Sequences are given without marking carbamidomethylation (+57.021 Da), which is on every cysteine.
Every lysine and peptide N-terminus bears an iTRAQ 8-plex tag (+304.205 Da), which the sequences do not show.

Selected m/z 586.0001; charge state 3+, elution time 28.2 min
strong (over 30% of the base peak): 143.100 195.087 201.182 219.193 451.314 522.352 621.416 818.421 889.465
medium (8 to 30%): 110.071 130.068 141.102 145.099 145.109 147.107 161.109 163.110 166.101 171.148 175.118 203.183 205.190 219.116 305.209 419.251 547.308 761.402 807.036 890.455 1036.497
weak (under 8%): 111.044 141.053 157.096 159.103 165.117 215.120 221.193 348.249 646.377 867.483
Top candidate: NAGVDGAM(ox)VVAK (almost certain, 99%)
Elemental formula: C61[13C]14H130N20[15N]2O23S | Calculated monoisotopic mass: 1754.9810 Da | Precursor error: -1.5 ppm | Bonds covered: 10 of 11
Peak annotations: y1 at 451.314, y2 at 522.352, b7 at 889.465, b6 at 818.421, y3 at 621.416, b3 at 547.308, b1 at 419.251, whole tag at 305.209, b5 at 761.402, b8 at 1036.497, b4 at 646.377

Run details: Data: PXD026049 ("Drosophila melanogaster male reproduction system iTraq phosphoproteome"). Species sampled: Drosophila melanogaster. The study asks how Wolbachia (wMel) infection changes the phosphoproteome of the male reproductive system of Drosophila melanogaster, in relation to spermatogenesis. Male reproductive systems from Wolbachia-infected flies and uninfected (Wolbachia-free) flies were compared in three biological replicates each using iTRAQ labelling and phosphopeptide enrichment. Sample conditions: material: male reproductive system (testis, accessory gland, ejaculatory duct, ejaculatory bulb); extract: TiO2 phosphopeptide enrichment; mixed conditions: Wolbachia wMel-infected and uninfected males, 3 replicates each. Digestion protease: trypsin. Measured on Q Exactive HF (HCD).